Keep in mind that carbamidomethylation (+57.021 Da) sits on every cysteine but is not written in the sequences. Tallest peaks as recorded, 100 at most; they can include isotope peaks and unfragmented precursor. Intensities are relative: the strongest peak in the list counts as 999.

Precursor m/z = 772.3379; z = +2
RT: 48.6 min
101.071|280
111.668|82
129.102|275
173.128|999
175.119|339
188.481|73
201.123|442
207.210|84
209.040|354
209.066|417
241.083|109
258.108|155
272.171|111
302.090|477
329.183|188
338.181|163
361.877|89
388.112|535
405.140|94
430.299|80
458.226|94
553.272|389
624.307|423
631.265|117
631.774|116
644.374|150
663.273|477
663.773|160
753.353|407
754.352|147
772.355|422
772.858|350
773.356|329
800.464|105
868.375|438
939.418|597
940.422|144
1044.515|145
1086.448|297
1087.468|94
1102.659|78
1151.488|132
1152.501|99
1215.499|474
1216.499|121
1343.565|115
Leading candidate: SIQEM(ox)ADEASQYR [high]
Theoretical neutral mass: 1542.6620 Da; Bonds covered: 10 of 12; Protein's organism: Arabidopsis thaliana; Measured neutral mass: 1542.661 Da
Marked peaks:
101.07 → imm Q
173.13 → a2+
175.12 → y1+
201.12 → b2+
258.11 → int. QE
329.18 → b3+
338.18 → y2+
458.23 → b4+
553.27 → y4+
624.31 → y5+
663.27 → y11-H2O++
663.77 → y11-H2O++ isotope
753.35 → y6+
754.35 → y6+ isotope
868.38 → y7+
939.42 → y8+
940.42 → y8+ isotope
1086.45 → y9+
1151.49 → y10-CH4SO+
1152.50 → y10-CH4SO+ isotope
1215.50 → y10+
1216.50 → y10+ isotope
1343.57 → y11+

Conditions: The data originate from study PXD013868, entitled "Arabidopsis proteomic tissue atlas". The biological material was derived from Arabidopsis thaliana. Sample details: strain: Columbia-0; genotype: wild type. Peptides were produced with trypsin as the protease. Instrument = Q Exactive HF; fragmentation = HCD.